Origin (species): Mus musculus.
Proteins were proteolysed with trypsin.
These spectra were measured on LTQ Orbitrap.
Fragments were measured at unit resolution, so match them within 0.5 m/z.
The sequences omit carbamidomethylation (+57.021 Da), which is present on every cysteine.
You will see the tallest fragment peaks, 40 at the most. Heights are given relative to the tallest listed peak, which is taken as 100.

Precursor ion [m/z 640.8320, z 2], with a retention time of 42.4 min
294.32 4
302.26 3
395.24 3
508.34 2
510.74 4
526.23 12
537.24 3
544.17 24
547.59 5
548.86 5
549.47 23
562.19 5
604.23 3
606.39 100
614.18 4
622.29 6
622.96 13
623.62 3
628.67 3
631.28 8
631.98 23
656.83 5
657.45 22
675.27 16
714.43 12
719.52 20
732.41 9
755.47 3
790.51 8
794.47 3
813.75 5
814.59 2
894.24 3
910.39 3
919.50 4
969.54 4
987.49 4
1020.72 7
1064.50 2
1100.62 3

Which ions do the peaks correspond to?
y2 294.32 | y3 395.24 | y5 549.47 | y6 606.39 | y7 719.52 | y8 790.51 | y9 919.50 | y10 1020.72 | b5 562.19 | b6 675.27 | b7 732.41 | b10 987.49 | b11 1100.62 | b5-H2O 544.17 | b6-H2O 657.45 | b7-H2O 714.43 | b10-H2O 969.54 | prec-H2O 2+ 631.98

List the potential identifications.
EMTEALGPGTIR(+6)
Assignment confidence: high

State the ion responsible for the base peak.
m/z: 606.39 | Ion: y6 | Description: the last 6 residues (GPGTIR), charge 1+